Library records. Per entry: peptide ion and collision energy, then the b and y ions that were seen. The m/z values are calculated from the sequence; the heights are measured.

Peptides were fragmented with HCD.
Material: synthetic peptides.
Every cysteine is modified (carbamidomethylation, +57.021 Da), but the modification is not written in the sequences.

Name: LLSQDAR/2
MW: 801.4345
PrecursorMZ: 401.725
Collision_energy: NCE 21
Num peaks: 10
227.175 25 b2
246.156 8 y2
288.640 4 y5 2+
314.207 2 b3
345.182 4 y6 2+
361.183 3 y3
489.242 5 y4
557.293 1 b5
576.274 100 y5
689.358 11 y6

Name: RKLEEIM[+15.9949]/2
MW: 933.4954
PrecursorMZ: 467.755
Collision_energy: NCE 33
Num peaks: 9
166.053 89 y1
279.137 14 y2
285.203 3 b2
328.690 9 b5 2+
385.232 8 b6 2+
398.287 5 b3
527.330 20 b4
656.373 100 b5
769.457 31 b6

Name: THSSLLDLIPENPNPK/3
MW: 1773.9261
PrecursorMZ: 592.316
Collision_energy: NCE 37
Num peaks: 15
147.113 6 y1
239.114 27 b2
244.166 33 y2
326.146 11 b3
358.208 7 y3
398.203 30 y7 2+
413.178 6 b4
455.261 28 y4
526.262 19 b5
569.304 20 y5
639.346 8 b6
698.347 15 y6
754.373 74 b7
795.400 100 y7
867.457 28 b8

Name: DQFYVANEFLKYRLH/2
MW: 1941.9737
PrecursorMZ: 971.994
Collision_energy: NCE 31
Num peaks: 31
156.077 18 y1
244.093 100 b2
269.161 6 y2
391.161 90 b3
425.262 17 y3
554.225 32 b4
588.325 25 y4
610.333 4 y9 2+
645.851 12 y10 2+
653.293 11 b5
695.385 15 y11 2+
716.420 24 y5
724.330 5 b6
776.917 14 y12 2+
829.504 14 y6
837.917 8 b13 2+
850.451 19 y13 2+
894.459 5 b14 2+
914.481 9 y14 2+
967.416 5 b8
976.573 23 y7
1105.615 13 y8
1114.484 1 b9
1219.658 32 y9
1290.695 68 y10
1389.764 34 y11
1518.726 2 b12
1552.827 14 y12
1674.828 2 b13
1699.896 4 y13
1787.911 1 b14